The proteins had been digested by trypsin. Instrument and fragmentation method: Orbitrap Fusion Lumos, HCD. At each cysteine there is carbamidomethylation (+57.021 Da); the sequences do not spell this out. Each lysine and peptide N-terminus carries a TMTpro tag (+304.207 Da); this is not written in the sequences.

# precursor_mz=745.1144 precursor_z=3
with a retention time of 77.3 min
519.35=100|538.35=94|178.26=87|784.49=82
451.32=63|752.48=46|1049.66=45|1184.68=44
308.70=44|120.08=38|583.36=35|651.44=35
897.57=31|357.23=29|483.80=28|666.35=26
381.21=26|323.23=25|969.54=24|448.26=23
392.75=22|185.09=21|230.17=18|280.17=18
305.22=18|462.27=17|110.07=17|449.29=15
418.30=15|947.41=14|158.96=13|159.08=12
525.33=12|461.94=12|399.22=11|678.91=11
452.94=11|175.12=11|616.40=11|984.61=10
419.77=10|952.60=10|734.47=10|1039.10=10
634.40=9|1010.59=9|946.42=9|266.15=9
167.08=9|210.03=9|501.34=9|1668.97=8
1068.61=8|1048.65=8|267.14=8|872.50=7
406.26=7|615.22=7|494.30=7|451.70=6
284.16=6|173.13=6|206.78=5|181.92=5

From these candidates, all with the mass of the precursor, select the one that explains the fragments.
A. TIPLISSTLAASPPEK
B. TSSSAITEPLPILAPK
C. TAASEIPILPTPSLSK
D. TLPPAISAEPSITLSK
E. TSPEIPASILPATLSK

TLPPAISAEPSITLSK, candidate D. Compare the matched b and y ions: 4 for A, 2 for B, 5 for C, 14 for D and 5 for E.

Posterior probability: 0.99
Identified fragments: internal-SA (159.08), internal-PS-18 (167.08), internal-PS (185.09), internal-PPA (266.15), intact tag (305.22), internal-PSIT (399.22), b1 (406.26), y1 (451.32), b2-18 (501.34), b2 (519.35), y7^2+ (525.33), y2 (538.35), b3 (616.40), y3 (651.44), y4-18 (734.47), y4 (752.48), b5 (784.49), b6 (897.57), y6 (952.60), b7 (984.61), y7 (1049.66), b9 (1184.68)